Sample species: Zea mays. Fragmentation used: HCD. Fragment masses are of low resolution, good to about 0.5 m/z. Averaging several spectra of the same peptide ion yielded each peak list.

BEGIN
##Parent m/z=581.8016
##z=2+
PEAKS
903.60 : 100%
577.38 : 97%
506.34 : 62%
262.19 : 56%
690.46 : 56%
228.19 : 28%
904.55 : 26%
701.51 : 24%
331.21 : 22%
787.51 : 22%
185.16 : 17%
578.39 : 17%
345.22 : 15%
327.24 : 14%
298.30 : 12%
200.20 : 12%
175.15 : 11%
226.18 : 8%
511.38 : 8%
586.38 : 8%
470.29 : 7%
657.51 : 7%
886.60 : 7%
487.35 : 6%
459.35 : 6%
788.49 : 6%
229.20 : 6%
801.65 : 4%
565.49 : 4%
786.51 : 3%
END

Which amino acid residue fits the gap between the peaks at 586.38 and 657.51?
A difference of 71.13 is observed; it matches alanine (A), residue mass 71.04.

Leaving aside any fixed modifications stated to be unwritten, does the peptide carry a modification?
No, nothing to report.

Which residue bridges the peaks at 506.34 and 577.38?
Difference 71.04, in line with alanine (A) (residue mass 71.04).

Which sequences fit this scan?
AGMVNLALMDK (near certain, 99%)

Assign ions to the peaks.
y2 at 262.19 | a4 at 331.21 | y4 at 506.34 | y5 at 577.38 | y5 13C at 578.39 | b6 at 586.38 | b7 at 657.51 | y6 at 690.46 | y7-H2O at 786.51 | y7-NH3 at 787.51 | y7-NH3 13C at 788.49 | y8-NH3 at 886.60 | y8 at 903.60 | y8 13C at 904.55

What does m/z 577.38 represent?
The peak at m/z 577.38 is y5: the last 5 residues (ALMDK), charge 1+.

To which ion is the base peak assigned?
m/z 903.60 is identified as y8, representing the last 8 residues (VNLALMDK), charge 1+.

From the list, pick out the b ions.
b6 and b7.

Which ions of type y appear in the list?
y2, y4, y5, y6 and y8.